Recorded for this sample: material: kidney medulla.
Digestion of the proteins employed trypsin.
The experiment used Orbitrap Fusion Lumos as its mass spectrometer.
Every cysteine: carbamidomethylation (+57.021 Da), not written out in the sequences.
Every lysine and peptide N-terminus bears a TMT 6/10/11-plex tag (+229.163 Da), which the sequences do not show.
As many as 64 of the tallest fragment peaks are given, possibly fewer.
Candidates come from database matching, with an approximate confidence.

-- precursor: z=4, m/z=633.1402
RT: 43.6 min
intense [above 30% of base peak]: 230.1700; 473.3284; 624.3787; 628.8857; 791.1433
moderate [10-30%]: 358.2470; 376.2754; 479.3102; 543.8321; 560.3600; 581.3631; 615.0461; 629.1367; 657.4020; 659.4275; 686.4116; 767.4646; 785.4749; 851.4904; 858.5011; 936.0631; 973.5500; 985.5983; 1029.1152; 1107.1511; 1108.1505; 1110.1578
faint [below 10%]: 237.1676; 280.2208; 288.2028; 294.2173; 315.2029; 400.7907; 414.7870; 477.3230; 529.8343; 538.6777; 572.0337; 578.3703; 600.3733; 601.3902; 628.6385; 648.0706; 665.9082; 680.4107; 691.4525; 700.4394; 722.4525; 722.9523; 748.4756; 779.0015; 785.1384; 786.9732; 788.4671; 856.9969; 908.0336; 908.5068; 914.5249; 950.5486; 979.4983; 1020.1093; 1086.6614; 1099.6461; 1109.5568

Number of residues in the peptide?
14 residues in total.

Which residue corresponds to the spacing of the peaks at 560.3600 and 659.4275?
The distance between the peaks is 99.0675, which fits the residue mass of valine (V), 99.0684.

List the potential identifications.
KQIEELKGQEVSPK (secure, 99%)

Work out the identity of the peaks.
mz,ion
376.2754,y1
473.3284,y2
237.1676,y2^2
560.3600,y3
659.4275,y4
788.4671,y5
973.5500,y7
665.9082,y8^2
722.4525,y9^2
786.9732,y10^2
851.4904,y11^2
908.0336,y12^2
294.2173,b1^2
358.2470,b2^2
414.7870,b3^2
479.3102,b4^2
1086.6614,b5
543.8321,b5^2
600.3733,b6^2
779.0015,b7^2
538.6777,b8^3
581.3631,b9^3
936.0631,b10^2
624.3787,b10^3
985.5983,b11^2
657.4020,b11^3
1029.1152,b12^2
686.4116,b12^3
1020.1093,b12-18^2
628.6385,precursor-18^4
628.8857,precursor-17^4
230.1700,tag ion
629.1367,precursor-17^4+i
722.9523,y9^2+i

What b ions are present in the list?
b1, b2, b3, b4, b5, b6, b7, b8, b9, b10, b11 and b12.

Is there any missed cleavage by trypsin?
Yes, 2: after K1 and K7.

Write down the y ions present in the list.
y1, y2, y3, y4, y5, y7, y8, y9, y10, y11 and y12.